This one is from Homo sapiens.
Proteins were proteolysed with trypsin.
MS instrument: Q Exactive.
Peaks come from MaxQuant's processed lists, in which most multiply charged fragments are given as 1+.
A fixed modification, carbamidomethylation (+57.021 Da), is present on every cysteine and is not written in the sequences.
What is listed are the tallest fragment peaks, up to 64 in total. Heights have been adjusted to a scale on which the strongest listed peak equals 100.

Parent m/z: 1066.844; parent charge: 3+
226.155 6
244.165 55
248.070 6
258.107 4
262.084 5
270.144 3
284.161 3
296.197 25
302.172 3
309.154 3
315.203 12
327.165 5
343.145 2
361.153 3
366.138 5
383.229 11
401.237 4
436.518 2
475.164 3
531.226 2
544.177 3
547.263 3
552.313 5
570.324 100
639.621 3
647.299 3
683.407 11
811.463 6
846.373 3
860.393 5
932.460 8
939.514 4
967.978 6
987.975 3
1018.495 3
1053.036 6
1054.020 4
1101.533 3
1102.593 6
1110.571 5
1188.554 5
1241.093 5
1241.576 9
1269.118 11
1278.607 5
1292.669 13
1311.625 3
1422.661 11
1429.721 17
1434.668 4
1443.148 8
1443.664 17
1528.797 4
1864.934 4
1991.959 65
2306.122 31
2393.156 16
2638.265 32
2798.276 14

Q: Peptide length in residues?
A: Peptide length = 30 residues.

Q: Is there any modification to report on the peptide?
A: Yes. Modification(s): oxidation to kynurenine on W20.

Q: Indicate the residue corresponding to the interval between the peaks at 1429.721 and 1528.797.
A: The gap amounts to 99.076; the matching residue is valine (V) at residue mass 99.068.

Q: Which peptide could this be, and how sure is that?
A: VTISCTGSSSNIGAGYDVHW(+3.99)YQQLPGTAPK, high, 90%

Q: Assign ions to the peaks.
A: [(244.165, "y_2"), (315.203, "y_3"), (570.324, "y_6"), (683.407, "y_7"), (811.463, "y_8"), (939.514, "y_9"), (1102.593, "y_10"), (1292.669, "y_11"), (1429.721, "y_12"), (1528.797, "y_13"), (932.460, "y_16^2"), (967.978, "y_17^2"), (1991.959, "y_18"), (1053.036, "y_19^2"), (2306.122, "y_21"), (2393.156, "y_22"), (1269.118, "y_24^2"), (2638.265, "y_25"), (2798.276, "y_26"), (1443.148, "y_27^2"), (401.237, "b_4"), (226.155, "y_2-H2O"), (552.313, "y_6-H2O"), (987.975, "y_18-NH3^2"), (1101.533, "y_20-NH3^2"), (1188.554, "y_22-NH3^2"), (1434.668, "y_27-NH3^2"), (296.197, "b_3-H2O"), (383.229, "b_4-H2O"), (248.070, "int(SC)"), (262.084, "int(CT)"), (270.144, "int(TAP)"), (284.161, "int(TIS-H2O)"), (302.172, "int(TIS)"), (327.165, "int(PGTA)"), (343.145, "int(ISC-H2O)"), (361.153, "int(ISC)")]